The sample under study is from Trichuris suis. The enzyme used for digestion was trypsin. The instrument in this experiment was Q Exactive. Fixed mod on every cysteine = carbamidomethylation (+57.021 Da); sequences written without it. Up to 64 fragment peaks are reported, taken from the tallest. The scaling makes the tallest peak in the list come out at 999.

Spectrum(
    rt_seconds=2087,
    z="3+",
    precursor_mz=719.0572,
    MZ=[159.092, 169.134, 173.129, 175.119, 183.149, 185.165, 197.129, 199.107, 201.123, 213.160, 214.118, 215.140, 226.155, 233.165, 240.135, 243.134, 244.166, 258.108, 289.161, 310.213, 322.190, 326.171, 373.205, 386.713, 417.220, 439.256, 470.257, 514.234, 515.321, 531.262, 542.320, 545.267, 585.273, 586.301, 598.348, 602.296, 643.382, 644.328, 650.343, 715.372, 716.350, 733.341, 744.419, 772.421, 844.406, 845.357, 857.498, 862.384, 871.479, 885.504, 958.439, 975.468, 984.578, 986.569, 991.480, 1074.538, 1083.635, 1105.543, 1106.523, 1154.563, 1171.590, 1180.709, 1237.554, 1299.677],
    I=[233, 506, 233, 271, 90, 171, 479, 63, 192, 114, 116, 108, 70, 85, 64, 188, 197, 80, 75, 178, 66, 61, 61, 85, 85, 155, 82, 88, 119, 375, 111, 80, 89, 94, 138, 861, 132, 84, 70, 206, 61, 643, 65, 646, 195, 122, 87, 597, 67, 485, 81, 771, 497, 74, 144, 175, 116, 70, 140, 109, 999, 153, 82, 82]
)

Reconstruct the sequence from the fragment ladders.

The neutral mass is 2154.150 Da for the 3+ precursor at m/z 719.0572.

We read the y series from the C-terminus, starting from water plus a proton (19.018):
y1 175.119: +156.101 = R
y2 289.161: +114.042 = N
y3 417.220: +128.059 = Q
y4 531.262: +114.042 = N
y5 602.296: +71.034 = A
y6 733.341: +131.045 = M
y7 862.384: +129.043 = E
y8 975.468: +113.084 = L/I
y9 1074.538: +99.070 = V
y10 1171.590: +97.052 = P
From the final y ion to the full peptide (MH+): 983.57 = an open gap

b ladder from the N-terminus, baseline proton = 1.007:
b(n) 515.321: +514.314 = an open gap
b(n) 643.382: +128.061 = Q
b(n) 772.421: +129.039 = E
b(n) 885.504: +113.083 = L/I
b(n) 984.578: +99.074 = V
b(n) 1180.709: +196.131 = a mass that would fit P + V

Sequence with mass gaps: <gap 514.314>QELVPVLEMANQNR. L stands for leucine or isoleucine, which have the same mass.

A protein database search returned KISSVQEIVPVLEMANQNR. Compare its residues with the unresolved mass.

Gap 514.314 -> KISSV (514.311)
The whole peptide comes to 2154.147 Da, against 2154.150 measured.

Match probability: 99%
Fragment annotation:
y1	175.12
y2	289.16
y3	417.22
y4	531.26
y5	602.30
y6	733.34
y7	862.38
y8	975.47
y9	1074.54
y10	1171.59
y10 2+	586.30
b5	515.32
b6	643.38
b6 2+	322.19
b7	772.42
b7 2+	386.71
b8	885.50
b9	984.58
b11	1180.71
y4-NH3	514.23
y5-NH3	585.27
y7-NH3	845.36
y8-NH3	958.44
y10-NH3	1154.56
VP-CO internal	169.13
IS-CO internal	173.13
IV-CO internal	185.17
VP internal	197.13
IS internal	201.12
IV internal	213.16
EI-CO internal	215.14
EI internal	243.13
QE internal	258.11
IVP internal	310.21
EIVP internal	439.26